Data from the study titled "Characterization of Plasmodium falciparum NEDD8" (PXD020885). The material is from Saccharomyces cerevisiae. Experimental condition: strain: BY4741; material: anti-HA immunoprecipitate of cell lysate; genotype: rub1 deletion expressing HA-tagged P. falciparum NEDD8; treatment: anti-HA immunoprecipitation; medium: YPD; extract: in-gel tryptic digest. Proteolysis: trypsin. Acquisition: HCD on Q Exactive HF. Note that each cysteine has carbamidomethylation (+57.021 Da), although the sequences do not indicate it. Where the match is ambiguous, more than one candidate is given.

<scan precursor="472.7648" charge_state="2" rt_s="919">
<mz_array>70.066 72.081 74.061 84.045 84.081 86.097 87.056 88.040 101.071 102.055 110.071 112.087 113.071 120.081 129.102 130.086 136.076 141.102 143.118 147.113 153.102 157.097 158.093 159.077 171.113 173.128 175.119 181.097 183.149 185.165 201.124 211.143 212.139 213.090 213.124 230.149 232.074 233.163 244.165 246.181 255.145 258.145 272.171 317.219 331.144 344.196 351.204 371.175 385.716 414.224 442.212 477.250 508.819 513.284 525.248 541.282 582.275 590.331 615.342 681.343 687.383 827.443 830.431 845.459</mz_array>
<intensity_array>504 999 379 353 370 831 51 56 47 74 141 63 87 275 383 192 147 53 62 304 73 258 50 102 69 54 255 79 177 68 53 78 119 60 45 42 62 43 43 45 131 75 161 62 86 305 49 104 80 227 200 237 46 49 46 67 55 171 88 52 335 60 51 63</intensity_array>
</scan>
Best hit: VGTPICAVK
How sure: 99%
Mods: only the fixed ones
Formula: C41H73N11O12S
Explained intensity: 70%
Backbone bonds with an ion: 8 of 8
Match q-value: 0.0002
From protein: Eukaryotic translation initiation factor 5B (FUN12, P39730)
Position in protein: 893-901
Precursor neutral mass: 943.515 Da
Residues whose order the peaks leave open: none
Interpreted peaks:
| m/z | ion |
|---|---|
| 147.113 | y1+ |
| 246.181 | y2+ |
| 317.219 | y3+ |
| 477.250 | y4+ |
| 590.331 | y5+ |
| 687.383 | y6+ |
| 344.196 | y6++ |
| 845.459 | y8+ |
| 157.097 | b2+ |
| 258.145 | b3+ |
| 130.086 | y1-NH3+ |
| 385.716 | y7-H2O++ |
| 827.443 | y8-H2O+ |
| 414.224 | y8-H2O++ |
| 681.343 | b7-H2O+ |
| 129.102 | a2+ |
| 230.149 | a3+ |
| 143.118 | AV-CO internal |
| 159.077 | GT internal |
| 171.113 | AV internal |
| 183.149 | PI-CO internal |
| 211.143 | PI internal |
| 232.074 | CA internal |
| 331.144 | CAV internal |
| 371.175 | PIC internal |
| 442.212 | PICA internal |
| 541.282 | PICAV internal |
| 70.066 | immonium P |
| 72.081 | immonium V |
| 74.061 | immonium T |
| 84.081 | immonium K-NH3 |
| 86.097 | immonium L/I |